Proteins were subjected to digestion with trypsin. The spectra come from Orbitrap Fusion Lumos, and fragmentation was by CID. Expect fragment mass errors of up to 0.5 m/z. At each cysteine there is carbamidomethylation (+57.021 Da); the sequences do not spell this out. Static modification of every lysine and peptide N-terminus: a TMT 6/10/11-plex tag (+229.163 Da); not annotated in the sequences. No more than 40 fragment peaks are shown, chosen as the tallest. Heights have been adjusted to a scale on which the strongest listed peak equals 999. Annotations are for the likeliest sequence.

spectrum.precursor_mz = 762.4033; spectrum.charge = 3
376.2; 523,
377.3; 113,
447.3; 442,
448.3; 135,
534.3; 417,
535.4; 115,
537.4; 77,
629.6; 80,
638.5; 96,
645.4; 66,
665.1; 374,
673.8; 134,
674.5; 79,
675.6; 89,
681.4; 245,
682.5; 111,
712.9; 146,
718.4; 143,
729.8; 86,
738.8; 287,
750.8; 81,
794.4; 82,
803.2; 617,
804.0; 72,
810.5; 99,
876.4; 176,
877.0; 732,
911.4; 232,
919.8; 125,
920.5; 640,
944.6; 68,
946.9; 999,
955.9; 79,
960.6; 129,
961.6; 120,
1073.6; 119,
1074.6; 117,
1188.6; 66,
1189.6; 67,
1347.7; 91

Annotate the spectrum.
376.2 (y1), 377.3 (y1 isotope), 447.3 (y2), 448.3 (y2 isotope), 534.3 (y3), 535.4 (y3 isotope), 537.4 (b8++), 629.6 (b10-H2O++), 638.5 (b10++), 645.4 (b4), 665.1 (b11-H2O++), 673.8 (b11++), 681.4 (y4), 682.5 (y4 isotope), 738.8 (b12++), 794.4 (b13-H2O++ or b13-NH3++), 803.2 (b13++), 810.5 (y5), 876.4 (b14++), 911.4 (b15-H2O++ or b15-NH3++), 919.8 (b15++), 946.9 (b16-H2O++), 960.6 (b7), 1073.6 (b8), 1188.6 (b9)

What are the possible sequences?
QISSSDILDSAEEFSAK (0.99)

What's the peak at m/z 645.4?
For m/z 645.4, the assignment is b4: the first 4 residues (QISS), charge 1+.

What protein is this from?
Centrosomal protein of 192 kDa (CEP192, Q8TEP8), residues 1603 to 1619.

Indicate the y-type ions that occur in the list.
y1, y2, y3, y4 and y5.

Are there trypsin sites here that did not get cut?
It has none.